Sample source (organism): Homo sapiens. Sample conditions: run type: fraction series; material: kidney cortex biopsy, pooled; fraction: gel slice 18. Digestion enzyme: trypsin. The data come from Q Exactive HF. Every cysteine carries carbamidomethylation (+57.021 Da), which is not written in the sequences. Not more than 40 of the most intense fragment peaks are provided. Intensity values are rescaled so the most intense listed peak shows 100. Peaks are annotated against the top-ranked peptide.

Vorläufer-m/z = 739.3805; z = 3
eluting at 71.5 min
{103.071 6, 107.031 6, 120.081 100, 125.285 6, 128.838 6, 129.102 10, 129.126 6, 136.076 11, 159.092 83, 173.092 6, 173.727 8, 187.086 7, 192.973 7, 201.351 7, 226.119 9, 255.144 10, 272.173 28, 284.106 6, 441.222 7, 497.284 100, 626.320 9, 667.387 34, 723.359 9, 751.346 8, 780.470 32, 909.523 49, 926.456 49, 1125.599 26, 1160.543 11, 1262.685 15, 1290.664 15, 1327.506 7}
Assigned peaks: 272.173 y2 +PR, 497.284 y4 +PQ, 626.320 y5 +E, 926.456 y7 +WN, 1160.543 y9 +SF, 441.222 b3 +(+42.01)-RNQ, 667.387 b5 +LL, 780.470 b6 +L, 909.523 b7 +E, 1290.664 b10 +FSF, 255.144 y2-NH3, 1125.599 b9-H2O, 1262.685 a10, 226.119 internal PQ, 120.081 imm(F), 159.092 imm(W)
Sequences that fit:
#1 (+42.01)-RNQLLLEFSFWNEPQPR (fair, 65%)